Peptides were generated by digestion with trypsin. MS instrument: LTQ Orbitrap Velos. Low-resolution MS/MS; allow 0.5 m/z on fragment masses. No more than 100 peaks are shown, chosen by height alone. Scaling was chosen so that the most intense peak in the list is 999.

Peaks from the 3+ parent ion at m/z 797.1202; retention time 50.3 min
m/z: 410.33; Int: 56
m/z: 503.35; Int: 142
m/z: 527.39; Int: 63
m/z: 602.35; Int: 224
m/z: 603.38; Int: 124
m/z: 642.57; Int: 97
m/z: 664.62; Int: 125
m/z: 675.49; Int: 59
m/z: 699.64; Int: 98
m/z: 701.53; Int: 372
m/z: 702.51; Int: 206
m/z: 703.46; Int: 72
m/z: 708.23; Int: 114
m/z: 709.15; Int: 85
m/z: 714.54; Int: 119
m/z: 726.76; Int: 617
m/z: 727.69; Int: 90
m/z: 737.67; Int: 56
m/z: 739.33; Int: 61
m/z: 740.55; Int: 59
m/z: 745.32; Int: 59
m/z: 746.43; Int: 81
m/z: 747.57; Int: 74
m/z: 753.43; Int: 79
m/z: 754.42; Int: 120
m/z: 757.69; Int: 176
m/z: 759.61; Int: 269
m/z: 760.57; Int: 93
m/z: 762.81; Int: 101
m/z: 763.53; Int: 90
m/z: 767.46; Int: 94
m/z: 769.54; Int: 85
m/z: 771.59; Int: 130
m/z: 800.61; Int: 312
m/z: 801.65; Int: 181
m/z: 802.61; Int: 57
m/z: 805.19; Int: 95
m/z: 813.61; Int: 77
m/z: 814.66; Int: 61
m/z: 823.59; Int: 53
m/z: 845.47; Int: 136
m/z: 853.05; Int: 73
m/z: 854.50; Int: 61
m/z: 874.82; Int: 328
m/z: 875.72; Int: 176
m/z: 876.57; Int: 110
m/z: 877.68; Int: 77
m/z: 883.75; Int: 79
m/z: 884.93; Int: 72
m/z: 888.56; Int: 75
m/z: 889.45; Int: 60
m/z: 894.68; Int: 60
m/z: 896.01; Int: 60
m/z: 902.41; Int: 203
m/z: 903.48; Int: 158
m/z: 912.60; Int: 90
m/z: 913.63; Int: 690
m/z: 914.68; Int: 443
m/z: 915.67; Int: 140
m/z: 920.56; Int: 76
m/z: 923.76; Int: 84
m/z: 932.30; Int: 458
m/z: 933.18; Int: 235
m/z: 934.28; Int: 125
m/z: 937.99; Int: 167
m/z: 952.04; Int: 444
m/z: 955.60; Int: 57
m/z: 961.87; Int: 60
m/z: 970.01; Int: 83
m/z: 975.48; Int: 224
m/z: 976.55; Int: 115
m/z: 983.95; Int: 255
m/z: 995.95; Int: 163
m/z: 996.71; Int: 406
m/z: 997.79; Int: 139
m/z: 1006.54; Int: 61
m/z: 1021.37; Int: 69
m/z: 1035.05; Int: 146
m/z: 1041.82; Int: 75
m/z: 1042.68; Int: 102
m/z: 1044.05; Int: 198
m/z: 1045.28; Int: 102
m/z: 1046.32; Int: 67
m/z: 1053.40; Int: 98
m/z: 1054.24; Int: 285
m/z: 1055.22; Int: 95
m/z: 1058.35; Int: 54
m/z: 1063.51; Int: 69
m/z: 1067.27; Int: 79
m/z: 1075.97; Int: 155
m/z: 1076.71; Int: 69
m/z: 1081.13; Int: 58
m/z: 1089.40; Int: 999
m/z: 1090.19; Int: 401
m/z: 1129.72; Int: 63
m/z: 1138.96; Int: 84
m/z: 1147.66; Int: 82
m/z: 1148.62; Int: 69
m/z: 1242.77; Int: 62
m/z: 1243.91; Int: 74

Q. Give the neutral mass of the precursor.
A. In daltons, 2388.339, from (m/z − 1.00728) × 3.

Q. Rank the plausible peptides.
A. IVADKDYAVTANSKIVVVTAGVR
P(correct): 99%

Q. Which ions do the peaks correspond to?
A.
y21 2+	1089.40
y9	913.63
y21 3+	726.76
y18 2+	932.30
y9 M+1	914.68
y7	701.53
y17 2+	874.82
y8	800.61
y6	602.35
b9	975.48
y7 M+1	702.51
y8 M+1	801.65
y15 2+	757.69
y5	503.35
y19 3+	664.62
b9 M+1	976.55
y14 2+	708.23
b6	642.57
y22 2+	1138.96
b11	1147.66
y10	1041.82
b11 M+1	1148.62
b10	1076.71
b5	527.39
y12	1242.77
b17 2+	894.68

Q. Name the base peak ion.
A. Peak at m/z 1089.40, assigned y21 2+: the last 21 residues (ADKDYAVTANSKIVVVTAGVR), charge 2+.

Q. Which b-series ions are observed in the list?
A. b5, b6, b9, b10, b11 and b17.

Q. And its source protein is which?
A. L-lactate dehydrogenase B chain (LDHB, P00337), residues 77 to 99.